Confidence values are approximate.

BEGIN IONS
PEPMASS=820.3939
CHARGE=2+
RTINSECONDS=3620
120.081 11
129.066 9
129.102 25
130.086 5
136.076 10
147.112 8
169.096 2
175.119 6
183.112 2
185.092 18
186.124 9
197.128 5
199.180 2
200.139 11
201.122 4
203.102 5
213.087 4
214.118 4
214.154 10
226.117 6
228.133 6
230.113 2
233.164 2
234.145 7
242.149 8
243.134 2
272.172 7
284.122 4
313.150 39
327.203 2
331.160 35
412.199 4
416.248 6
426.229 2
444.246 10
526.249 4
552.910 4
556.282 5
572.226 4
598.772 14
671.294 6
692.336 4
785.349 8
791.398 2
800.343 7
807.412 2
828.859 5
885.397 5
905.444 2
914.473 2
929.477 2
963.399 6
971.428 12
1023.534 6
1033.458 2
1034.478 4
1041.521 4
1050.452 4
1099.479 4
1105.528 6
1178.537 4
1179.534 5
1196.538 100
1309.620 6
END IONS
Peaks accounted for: y1-H2O = 129.10; y1-NH3 = 130.09; Y immonium = 136.08; y1 = 147.11; b2-H2O = 185.09; b2 = 203.10; int(QI-CO) = 214.15; int(PQ) = 226.12; int(TQ) = 230.11; y2 = 234.15; int(QI) = 242.15; b3-H2O = 313.15; b3 = 331.16; int(PQW) = 412.20; a4 = 416.25; b4-H2O = 426.23; b4 = 444.25; y4 = 526.25; int(PQWC[Carbamidomethyl]) = 572.23; y9²⁺ = 598.77; int(PQWC[Carbamidomethyl]V) = 671.29; y6 = 785.35; int(PQWC[Carbamidomethyl]VE) = 800.34; y7 = 971.43; y8 = 1099.48; y9-H2O = 1178.54; y9-H2O M+1 = 1179.53; y9 = 1196.54; y10 = 1309.62
What it could be:
* TTQIPQWC[Carbamidomethyl]VEYSK	firm, 99%
Mods: carbamidomethylation on C8 | Calculated monoisotopic mass: 1638.7712 Da | Error: +1.3 ppm | Cleavages seen: 9 of 12 | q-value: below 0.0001 | Source protein: RNA helicase (100124197, A0A7M7GC64) | Residues the ladder does not order: C8-V9, E10-Y11

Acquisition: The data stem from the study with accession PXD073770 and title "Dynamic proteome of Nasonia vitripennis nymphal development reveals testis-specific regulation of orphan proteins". Material from Nasonia vitripennis was analysed. Protease: trypsin. Mass spectrometer used: Q Exactive HF.